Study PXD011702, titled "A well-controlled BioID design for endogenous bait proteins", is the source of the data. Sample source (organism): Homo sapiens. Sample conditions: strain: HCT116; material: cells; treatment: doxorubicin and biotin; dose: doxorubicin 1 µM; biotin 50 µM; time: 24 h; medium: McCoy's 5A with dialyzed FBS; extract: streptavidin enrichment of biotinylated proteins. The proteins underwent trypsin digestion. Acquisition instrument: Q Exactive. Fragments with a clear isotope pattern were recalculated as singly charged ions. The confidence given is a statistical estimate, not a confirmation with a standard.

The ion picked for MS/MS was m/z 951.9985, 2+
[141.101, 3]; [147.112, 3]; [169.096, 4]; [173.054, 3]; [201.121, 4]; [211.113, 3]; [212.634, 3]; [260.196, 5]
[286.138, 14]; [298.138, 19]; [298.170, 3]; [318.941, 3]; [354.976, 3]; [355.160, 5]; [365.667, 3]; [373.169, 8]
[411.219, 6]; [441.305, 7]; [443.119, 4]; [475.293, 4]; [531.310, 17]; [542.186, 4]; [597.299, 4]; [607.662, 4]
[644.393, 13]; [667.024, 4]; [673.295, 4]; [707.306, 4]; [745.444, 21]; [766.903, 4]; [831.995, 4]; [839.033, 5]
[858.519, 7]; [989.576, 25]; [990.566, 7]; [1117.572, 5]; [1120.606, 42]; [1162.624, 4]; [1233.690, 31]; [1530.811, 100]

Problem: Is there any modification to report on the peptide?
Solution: Modifications to report: none.

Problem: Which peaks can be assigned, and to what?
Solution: y(1) +K = 147.112, y(2) +I = 260.196, y(5) +GDV = 531.310, y(6) +I = 644.393, y(7) +T = 745.444, y(8) +L = 858.519, y(9) +M = 989.576, y(10) +M = 1120.606, y(11) +L = 1233.690, y(14) +PAE = 1530.811, b(2) +GD = 173.054, b(3) +L = 286.138, b(4) +S = 373.169, b(4)-H2O = 355.160, int PA-CO = 141.101, int PA = 169.096, int LS = 201.121, int PAE = 298.138, int PAEL = 411.219

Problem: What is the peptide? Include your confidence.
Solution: GDLSPAELMMLTIGDVIK (near certain, 99%)

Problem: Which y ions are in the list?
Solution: y1, y2, y5, y6, y7, y8, y9, y10, y11 and y14.